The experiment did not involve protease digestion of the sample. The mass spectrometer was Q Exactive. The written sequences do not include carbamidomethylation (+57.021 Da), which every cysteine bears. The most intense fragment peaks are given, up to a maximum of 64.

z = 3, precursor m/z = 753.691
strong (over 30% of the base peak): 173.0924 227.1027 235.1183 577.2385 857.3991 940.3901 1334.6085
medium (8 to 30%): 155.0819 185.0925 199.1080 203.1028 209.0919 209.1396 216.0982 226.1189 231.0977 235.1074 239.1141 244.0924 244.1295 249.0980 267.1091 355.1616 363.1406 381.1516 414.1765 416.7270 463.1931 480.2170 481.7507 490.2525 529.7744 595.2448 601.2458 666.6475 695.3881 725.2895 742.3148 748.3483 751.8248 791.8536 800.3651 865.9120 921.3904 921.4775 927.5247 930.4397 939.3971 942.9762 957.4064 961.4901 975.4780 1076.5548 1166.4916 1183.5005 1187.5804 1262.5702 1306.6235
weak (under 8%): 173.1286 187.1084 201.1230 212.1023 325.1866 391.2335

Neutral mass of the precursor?
Subtract 1.00728 from the m/z and multiply the result by 3: 2258.051 Da.

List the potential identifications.
QDHVDFSQPEPHTVLFHEP (99%)

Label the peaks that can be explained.
y8++ at 490.2525 | y9 at 1076.5548 | b2 at 244.0924 | b3 at 381.1516 | b4 at 480.2170 | b5 at 595.2448 | b6 at 742.3148 | b8 at 957.4064 | b10 at 1183.5005 | b15++ at 865.9120 | y2-H2O at 227.1027 | y8-H2O at 961.4901 | y9-H2O++ at 529.7744 | y10-H2O at 1187.5804 | b3-H2O at 363.1406 | b4-NH3 at 463.1931 | b5-H2O at 577.2385 | b6-NH3 at 725.2895 | b8-H2O at 939.3971 | b14-H2O++ at 800.3651 | b15-NH3++ at 857.3991 | b16-H2O++ at 930.4397 | a2 at 216.0982 | int(TV-CO) at 173.1286 | int(TV) at 201.1230 | int(QP) at 226.1189 | int(FS) at 235.1074 | int(PH) at 235.1183 | int(HT) at 239.1141 | int(HE-H2O) at 249.0980 | int(HE) at 267.1091 | int(QPE) at 355.1616 | int(FHE) at 414.1765 | int(PHTVLF) at 695.3881

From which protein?
Semaphorin-7A (Sema7a, Q9QUR8, Mus musculus), residues 61 to 79.

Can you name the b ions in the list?
b2, b3, b4, b5, b6, b8, b10 and b15.

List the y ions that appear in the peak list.
y8 and y9.

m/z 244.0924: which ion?
Peak at m/z 244.0924, assigned b2: the first 2 residues (QD), charge 1+.